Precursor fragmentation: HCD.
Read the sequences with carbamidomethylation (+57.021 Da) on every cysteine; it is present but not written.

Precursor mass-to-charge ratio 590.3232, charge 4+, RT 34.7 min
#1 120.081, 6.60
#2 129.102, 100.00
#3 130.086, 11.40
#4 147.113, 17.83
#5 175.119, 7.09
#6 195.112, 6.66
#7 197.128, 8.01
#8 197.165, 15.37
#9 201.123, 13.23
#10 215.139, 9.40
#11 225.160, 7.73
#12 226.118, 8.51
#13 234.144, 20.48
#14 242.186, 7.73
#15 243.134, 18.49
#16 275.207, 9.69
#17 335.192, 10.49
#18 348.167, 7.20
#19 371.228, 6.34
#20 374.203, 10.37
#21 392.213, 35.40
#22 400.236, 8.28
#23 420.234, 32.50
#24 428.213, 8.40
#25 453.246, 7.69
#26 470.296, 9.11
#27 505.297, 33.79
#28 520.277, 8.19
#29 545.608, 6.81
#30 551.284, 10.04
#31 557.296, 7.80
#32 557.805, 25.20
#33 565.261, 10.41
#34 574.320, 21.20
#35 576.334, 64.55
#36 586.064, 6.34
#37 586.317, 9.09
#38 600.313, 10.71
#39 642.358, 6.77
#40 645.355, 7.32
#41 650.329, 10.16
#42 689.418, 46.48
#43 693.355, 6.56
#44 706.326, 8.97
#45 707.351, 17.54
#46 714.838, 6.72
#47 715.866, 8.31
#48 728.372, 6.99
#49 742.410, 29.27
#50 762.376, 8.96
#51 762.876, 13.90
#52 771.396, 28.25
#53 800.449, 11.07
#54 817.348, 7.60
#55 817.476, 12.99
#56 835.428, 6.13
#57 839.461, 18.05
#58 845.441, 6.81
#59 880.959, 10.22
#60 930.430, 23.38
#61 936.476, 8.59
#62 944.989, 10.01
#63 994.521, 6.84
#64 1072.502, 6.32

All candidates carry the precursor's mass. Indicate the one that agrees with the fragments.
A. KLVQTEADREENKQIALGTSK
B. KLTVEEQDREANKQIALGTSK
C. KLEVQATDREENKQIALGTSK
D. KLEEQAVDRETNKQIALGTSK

KLEVQATDREENKQIALGTSK, option C.

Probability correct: 0.99
Fragment ions: 129.102 is y1-H2O+, 576.334 is y6+, 689.418 is y7+, 392.213 is y4+, 505.297 is y5+, 771.396 is b13++, 234.144 is y2+, 243.134 is internal LE, 147.113 is y1+, 707.351 is b12++, 817.476 is y8+, 130.086 is y1-NH3+, 800.449 is y8-NH3+, 335.192 is y3+, 374.203 is y4-H2O+, 880.959 is y16++, 650.329 is b11++, 944.989 is y17++, 215.139 is internal LE-CO, 470.296 is b4+, 586.317 is y11-NH3++, 936.476 is y17-NH3++, 428.213 is internal EVQA, 400.236 is y8-H2O++, 242.186 is b2+, 225.160 is b2-NH3+, 994.521 is y18++, 845.441 is y15++, 371.228 is b3+, 586.064 is prec-NH3++++, 835.428 is b14++